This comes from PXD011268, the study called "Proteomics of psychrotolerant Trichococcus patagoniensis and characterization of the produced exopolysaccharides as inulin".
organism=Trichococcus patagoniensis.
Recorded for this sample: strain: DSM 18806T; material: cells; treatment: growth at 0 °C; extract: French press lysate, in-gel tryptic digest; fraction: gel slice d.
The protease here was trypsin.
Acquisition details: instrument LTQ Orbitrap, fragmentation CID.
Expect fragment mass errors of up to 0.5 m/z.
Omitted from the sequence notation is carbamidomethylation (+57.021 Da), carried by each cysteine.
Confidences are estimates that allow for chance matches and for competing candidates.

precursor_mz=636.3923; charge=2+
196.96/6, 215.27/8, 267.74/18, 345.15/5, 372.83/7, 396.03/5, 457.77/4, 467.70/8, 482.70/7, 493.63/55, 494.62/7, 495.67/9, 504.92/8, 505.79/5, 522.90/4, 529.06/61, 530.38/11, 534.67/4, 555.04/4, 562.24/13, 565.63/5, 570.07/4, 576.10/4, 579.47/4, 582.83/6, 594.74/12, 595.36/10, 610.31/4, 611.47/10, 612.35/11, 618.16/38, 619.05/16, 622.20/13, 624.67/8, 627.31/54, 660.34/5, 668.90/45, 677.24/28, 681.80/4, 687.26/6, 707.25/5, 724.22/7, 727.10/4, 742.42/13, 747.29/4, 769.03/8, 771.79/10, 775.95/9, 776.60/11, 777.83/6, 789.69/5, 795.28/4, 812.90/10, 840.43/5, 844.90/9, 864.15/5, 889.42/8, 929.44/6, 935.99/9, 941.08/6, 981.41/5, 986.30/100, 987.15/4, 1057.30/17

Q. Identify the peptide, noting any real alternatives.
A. ITAPLVFAGAIAK
Match confidence: 99%
Next best: none found

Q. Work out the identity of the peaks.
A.
196.96: b2-H2O
215.27: b2
493.63: y10++
529.06: y11++
530.38: y6
595.36: b6
627.31: parent-H2O++
660.34: y7-NH3
677.24: y7
742.42: b7
776.60: y8
889.42: y9
986.30: y10
987.15: y10 iso1

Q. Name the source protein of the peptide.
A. Chorismate synthase (aroC, A0A2T5IN05), residues 130 to 142.